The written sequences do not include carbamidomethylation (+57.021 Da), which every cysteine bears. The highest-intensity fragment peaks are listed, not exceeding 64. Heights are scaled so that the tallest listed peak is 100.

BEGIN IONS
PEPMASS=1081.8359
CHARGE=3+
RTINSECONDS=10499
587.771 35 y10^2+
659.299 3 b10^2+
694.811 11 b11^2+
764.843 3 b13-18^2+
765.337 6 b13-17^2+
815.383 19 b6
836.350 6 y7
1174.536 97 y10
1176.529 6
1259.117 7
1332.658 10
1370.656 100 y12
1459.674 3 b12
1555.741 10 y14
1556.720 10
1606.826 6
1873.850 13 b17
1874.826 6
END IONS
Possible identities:
1) WYQSHLPEFEAASAAGQPVPQIQMDDAEK	90%
Modifications: none
Formula: C144H211N37O47S
Monoisotopic mass: 3242.4979 Da
Mass error: -3.7 ppm
Share of listed intensity explained: 87%
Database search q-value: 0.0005
Protein match: DUF945 domain-containing protein (PP_1230, Q88NH9)
Protein positions: 318-346
Species: Pseudomonas putida
Neutral mass: 3242.486 Da
Order not shown by the fragments: W1-L6, P7-E10, S13-A15, G16-Q17, P18-V19, P20-I22, Q23-K29

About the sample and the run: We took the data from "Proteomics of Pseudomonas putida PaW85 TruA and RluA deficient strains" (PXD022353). Sample: Pseudomonas putida KT2440. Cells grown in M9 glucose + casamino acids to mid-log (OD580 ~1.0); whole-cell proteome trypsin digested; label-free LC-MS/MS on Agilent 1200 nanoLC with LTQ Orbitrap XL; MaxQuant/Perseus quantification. Sample conditions: strain: PaW85 (KT2440 isogenic); material: whole cells; genotype: wild type; medium: M9 glucose + casamino acids; time: mid-log phase. Protease used: trypsin. Acquisition instrument: LTQ Orbitrap XL.